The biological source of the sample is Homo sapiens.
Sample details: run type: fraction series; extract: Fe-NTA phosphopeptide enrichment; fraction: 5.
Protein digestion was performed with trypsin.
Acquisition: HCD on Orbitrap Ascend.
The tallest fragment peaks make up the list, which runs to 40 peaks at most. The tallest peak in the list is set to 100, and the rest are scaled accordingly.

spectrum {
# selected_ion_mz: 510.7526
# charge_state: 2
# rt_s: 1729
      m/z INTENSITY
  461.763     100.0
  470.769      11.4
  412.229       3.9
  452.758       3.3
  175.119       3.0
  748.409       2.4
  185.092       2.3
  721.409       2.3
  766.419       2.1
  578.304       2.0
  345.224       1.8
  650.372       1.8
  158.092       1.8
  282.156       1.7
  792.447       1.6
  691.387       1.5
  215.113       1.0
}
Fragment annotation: y1 175.119 | y3 345.224 | b2 185.092 | b4 412.229 | y1-NH3 158.092 | y2-NH3 215.113 | b6-H3PO4 578.304 | b7-H3PO4 691.387 | b8-H3PO4 748.409 | precursor-H3PO4^2+ 461.763
Match: [Acetyl]-AAARPS[Phospho]LGR (prob. 99%)
Modified residues: acetylation on the N-terminus and phosphorylation on S6
Monoisotopic mass: 1019.4913 Da
Precursor error: -0.7 ppm
Intensity explained: 83%
Bond coverage: 4 of 8
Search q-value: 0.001
Neutral mass: 1019.491 Da
Order not shown by the fragments: A1-A2, A3-R4, P5-S6, L7-G8